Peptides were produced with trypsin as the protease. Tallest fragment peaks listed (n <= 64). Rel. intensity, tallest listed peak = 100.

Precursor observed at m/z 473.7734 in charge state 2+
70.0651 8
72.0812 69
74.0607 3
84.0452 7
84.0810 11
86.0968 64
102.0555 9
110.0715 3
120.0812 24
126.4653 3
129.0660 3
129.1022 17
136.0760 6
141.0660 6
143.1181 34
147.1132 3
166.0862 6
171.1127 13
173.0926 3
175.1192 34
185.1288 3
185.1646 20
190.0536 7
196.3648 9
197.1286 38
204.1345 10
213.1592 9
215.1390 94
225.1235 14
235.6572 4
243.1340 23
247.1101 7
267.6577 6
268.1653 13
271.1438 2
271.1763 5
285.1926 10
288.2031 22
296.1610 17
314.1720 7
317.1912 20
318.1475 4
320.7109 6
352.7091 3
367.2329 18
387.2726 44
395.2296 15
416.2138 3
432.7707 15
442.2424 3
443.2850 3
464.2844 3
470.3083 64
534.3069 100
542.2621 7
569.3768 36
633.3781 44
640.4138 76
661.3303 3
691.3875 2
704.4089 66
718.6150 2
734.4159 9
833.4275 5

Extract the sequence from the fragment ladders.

Precursor neutral mass is 945.532 Da (m/z 473.7734, charge state 2+).

We read the y series from the C-terminus, starting from water plus a proton (19.018):
y1 175.1192: +156.1014 = R
y2 288.2031: +113.0839 = L/I
y3 387.2726: +99.0695 = V
y4 534.3069: +147.0343 = M(+15.99)
y5 633.3781: +99.0712 = V
y6 704.4089: +71.0308 = A
Last y -> MH+ (whole peptide): 242.13 = perhaps E + L/I, or K + N (order unknown)

Start at 1.007 (a proton) and follow the b series from the N-terminus:
b2 243.1340: +242.1267 = perhaps E + L/I, or K + N (order unknown)
b3 314.1720: +71.0380 = A

That gives {242.1267}AVM(ox)VLR; these steps do not settle the rest. L stands for leucine or isoleucine, which have the same mass.

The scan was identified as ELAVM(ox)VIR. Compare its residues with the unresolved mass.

EL weighs 242.127, for the gap of 242.1267.
Peptide mass: 945.532 Da (calculated).

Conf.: almost certain
Marked peaks: Imm-V = 72.08; Imm-E-H2O = 84.05; Imm-L/I = 86.10; a1 = 102.06; internal AV-CO = 143.12; internal AV = 171.11; y1 = 175.12; internal LA = 185.13; internal VI-CO = 185.16; internal VI = 213.16; a2 = 215.14; b2-H2O = 225.12; y4-CH4SO 2+ = 235.66; b2 = 243.13; internal VM(ox) = 247.11; y4 2+ = 267.66; y2-NH3 = 271.18; y5-CH4SO 2+ = 285.19; y2 = 288.20; b3-H2O = 296.16; b3 = 314.17; y5 2+ = 317.19; internal AVM(ox) = 318.15; y6-CH4SO 2+ = 320.71; y6 2+ = 352.71; y3 = 387.27; b4-H2O = 395.23; y4-CH4SO = 470.31; y4 = 534.31; b5-H2O = 542.26; y5-CH4SO = 569.38; y5 = 633.38; y6-CH4SO = 640.41; y6 = 704.41